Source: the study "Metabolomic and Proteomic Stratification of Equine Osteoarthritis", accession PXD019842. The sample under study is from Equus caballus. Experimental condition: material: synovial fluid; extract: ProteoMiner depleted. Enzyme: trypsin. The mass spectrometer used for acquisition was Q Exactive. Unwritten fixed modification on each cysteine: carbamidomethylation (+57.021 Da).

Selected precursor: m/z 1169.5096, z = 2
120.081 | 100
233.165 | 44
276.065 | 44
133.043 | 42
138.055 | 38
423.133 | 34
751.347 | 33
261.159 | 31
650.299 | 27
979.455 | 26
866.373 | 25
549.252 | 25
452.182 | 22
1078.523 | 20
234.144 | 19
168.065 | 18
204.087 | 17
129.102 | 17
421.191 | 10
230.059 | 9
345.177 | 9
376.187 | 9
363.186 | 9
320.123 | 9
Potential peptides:
1. LFCDFGDEFEVLDTTGEESK, 99%
Modified residues: only the fixed ones; Calculated mass: 2336.9995 Da; Explained intensity: 84%; Cleavages seen: 10 of 19; From protein: Ubiquitin-like modifier-activating enzyme 6 (UBA6, F6SA09); Protein positions: 195-214; Precursor neutral mass: 2337.005 Da
Ions assigned: 120.08 immonium F, 129.10 y(1)-H2O, 133.04 immonium C(cam), 233.17 a(2), 234.14 y(2), 261.16 b(2), 276.07 internal CD, 320.12 internal DFG, 345.18 y(3)-H2O, 363.19 y(3), 376.19 internal FEV, 421.19 b(3), 423.13 internal FCD, 549.25 y(5), 650.30 y(6), 751.35 y(7), 866.37 y(8), 979.46 y(9), 1078.52 y(10)